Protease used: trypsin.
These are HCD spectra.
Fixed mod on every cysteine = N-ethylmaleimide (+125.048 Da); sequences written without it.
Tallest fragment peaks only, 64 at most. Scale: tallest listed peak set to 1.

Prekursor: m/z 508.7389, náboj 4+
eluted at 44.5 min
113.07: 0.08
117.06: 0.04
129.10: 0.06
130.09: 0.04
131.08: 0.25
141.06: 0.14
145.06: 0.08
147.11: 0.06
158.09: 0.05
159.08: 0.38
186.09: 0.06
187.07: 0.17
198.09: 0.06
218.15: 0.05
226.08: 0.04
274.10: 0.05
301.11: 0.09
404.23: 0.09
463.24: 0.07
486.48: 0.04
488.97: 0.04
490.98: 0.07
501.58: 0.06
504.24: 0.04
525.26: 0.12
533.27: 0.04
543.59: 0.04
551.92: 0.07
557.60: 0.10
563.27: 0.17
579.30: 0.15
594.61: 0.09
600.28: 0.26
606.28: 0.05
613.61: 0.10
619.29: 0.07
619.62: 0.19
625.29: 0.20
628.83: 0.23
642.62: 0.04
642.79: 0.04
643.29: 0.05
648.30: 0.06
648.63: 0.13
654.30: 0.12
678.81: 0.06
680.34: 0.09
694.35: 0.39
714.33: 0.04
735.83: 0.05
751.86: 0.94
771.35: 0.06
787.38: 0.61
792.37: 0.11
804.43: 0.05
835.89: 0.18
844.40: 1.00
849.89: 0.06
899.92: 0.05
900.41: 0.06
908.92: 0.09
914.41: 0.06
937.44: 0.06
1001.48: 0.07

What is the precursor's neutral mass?
Neutral mass: 2030.926 Da; formula: (m/z − 1.00728) × 4.

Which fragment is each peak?
147.11: y1 +K
218.15: y2 +A
404.23: y3 +W
533.27: y4 +E
680.34: y5 +F
1001.48: y8 +PSH
579.30: y9 2+ +R
628.83: y10 2+ +V
694.35: y11 2+ +M
463.24: y11 3+
751.86: y12 2+ +D
501.58: y12 3+
787.38: y13 2+ +A
525.26: y13 3+
844.40: y14 2+ +N
563.27: y14 3+
908.92: y15 2+ +E
606.28: y15 3+
937.44: y16 2+ +G
625.29: y16 3+
654.30: y17 3+ +S
490.98: y17 4+
159.08: b2 +AS
129.10: y1-H2O
130.09: y1-NH3
835.89: y14-NH3 2+
899.92: y15-H2O 2+
900.41: y15-NH3 2+
141.06: b2-H2O
198.09: b3-H2O
131.08: a2
504.24: parent-H2O 4+
117.06: internal-SG-CO
145.06: internal-SG
158.09: internal-NA-CO
186.09: internal-NA
187.07: internal-GE
274.10: internal-SGE
301.11: internal-GEN

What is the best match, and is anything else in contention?
ASGENADMVRPSHFEWAK, probability 99%